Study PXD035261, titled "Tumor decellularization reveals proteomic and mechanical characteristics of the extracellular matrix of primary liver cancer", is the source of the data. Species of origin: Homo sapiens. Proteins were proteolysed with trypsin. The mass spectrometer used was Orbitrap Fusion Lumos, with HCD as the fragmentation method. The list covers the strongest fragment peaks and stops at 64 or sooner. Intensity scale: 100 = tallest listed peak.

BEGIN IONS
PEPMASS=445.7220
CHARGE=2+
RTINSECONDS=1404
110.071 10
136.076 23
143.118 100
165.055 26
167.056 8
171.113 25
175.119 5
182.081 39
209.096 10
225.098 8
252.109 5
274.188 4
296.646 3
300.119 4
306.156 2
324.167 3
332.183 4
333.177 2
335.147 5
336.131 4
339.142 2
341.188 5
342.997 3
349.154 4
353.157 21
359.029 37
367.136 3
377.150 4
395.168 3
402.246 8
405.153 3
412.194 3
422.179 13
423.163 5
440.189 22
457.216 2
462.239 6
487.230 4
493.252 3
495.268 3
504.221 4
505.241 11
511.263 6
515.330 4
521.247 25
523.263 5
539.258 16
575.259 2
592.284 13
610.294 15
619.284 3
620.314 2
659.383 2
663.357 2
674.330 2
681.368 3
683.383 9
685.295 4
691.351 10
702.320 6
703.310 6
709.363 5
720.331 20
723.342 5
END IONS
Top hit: AVTNHSVY, firm
Precursor error: +0.1 ppm
Intensity explained: 59%
Taxon: Homo sapiens
Measured neutral mass: 889.429 Da
Peptide ends: one end was not made by the enzyme
Order not shown by the fragments: A1-V2
Peak annotations: 110.07 (imm(H)) | 136.08 (imm(Y)) | 143.12 (a2+) | 171.11 (b2+) | 182.08 (y1+) | 225.10 (internal HS) | 252.11 (internal NH) | 296.65 (b6-H2O++) | 306.16 (internal HSV-H2O) | 324.17 (internal HSV) | 335.15 (internal TNH-H2O) | 339.14 (internal NHS) | 353.16 (internal TNH) | 440.19 (internal TNHS) | 487.23 (y4-H2O+) | 495.27 (a5+) | 505.24 (y4+) | 523.26 (b5+) | 592.28 (b6-H2O+) | 610.29 (b6+) | 619.28 (y5+) | 681.37 (a7+) | 691.35 (b7-H2O+) | 702.32 (y6-H2O+) | 703.31 (y6-NH3+) | 709.36 (b7+) | 720.33 (y6+)